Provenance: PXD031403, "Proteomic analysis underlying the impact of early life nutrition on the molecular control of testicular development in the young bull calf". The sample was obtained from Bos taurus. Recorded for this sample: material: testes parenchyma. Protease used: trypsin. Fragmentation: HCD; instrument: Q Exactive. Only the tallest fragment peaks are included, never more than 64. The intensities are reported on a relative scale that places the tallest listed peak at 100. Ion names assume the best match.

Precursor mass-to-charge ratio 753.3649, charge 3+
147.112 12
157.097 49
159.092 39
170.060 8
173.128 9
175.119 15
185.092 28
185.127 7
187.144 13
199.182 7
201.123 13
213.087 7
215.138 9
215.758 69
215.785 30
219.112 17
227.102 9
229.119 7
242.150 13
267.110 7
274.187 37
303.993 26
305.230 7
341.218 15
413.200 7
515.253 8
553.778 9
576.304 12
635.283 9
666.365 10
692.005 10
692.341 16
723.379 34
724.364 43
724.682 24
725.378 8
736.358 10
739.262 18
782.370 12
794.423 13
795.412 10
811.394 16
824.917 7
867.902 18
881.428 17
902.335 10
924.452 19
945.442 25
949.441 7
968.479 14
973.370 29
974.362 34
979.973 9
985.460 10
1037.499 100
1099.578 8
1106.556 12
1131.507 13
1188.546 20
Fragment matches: 175.119 y1, 274.187 y2, 635.283 y5, 881.428 y7, 867.902 y15++, 924.452 y16++, 1037.499 y18++, 692.005 y18+++, 185.092 b2, 979.973 y17-H2O++, 157.097 a2, 692.341 y18+++ M+1
Rank 1: SPPELGERPDELGFVMDDVR - 0.90
Mods: none; Precursor error: +1.9 ppm; Intensity explained: 30%; Bonds covered: 7 of 19; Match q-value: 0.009; Protein: Plexin-A1 (PLXNA1, E1BFR4); Species: Bos taurus; Measured neutral mass: 2257.073 Da; Order not shown by the fragments: S1-P2, P3-E4, G6-G13, F14-V15, M16-D18